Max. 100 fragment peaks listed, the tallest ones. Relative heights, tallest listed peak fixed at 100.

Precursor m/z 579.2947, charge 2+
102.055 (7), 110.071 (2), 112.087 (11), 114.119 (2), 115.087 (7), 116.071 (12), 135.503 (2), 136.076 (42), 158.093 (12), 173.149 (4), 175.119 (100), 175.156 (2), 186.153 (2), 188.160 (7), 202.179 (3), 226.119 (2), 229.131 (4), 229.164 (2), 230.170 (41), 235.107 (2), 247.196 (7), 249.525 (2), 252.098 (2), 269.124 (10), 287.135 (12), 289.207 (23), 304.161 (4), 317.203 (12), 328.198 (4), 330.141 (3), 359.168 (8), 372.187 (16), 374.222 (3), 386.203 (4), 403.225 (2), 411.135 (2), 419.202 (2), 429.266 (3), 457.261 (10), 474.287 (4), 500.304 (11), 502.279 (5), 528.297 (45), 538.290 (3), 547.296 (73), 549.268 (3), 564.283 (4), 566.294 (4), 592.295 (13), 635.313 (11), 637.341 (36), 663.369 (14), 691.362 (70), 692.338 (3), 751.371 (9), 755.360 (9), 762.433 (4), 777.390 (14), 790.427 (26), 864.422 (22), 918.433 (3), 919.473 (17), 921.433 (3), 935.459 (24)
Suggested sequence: [TMT6plex]-SGM[Oxidation]AYVER - 99%
Modifications: a TMT 6/10/11-plex tag on the N-terminus and oxidation on M3; Chemical formula: C46[13C]4H81N12[15N]O16S; Calculated mass: 1156.5749 Da; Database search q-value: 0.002; Protein match: Proto-oncogene tyrosine-protein kinase Src (SRC, P12931); Protein positions: 375-382; Termini: one end was not made by the enzyme; Residues the ladder does not order: M3-A4
What each peak is:
ion	m/z
immonium E	102.055
immonium R-NH3	112.087
immonium Y	136.076
y1-NH3	158.093
y1	175.119
tag ion	230.170
y2-NH3	287.135
a1	289.207
y2	304.161
b1	317.203
b2	374.222
y3-NH3	386.203
y3	403.225
b3-CH4SO	457.261
b4-CH4SO	528.297
prec-CH4SO++	547.296
y4-NH3	549.268
y4	566.294
b4	592.295
b5-CH4SO	691.362
b5	755.360
y7-CH4SO	777.390
b6-CH4SO	790.427
b7-CH4SO	919.473

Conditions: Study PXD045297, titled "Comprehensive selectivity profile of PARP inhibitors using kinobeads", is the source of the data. The sample derives from Homo sapiens. The sample: material: lysate mix of HEK293, K-562, HepG2 cells and placenta; method: kinobeads pull-down, TMT labelled. Proteins were digested with trypsin.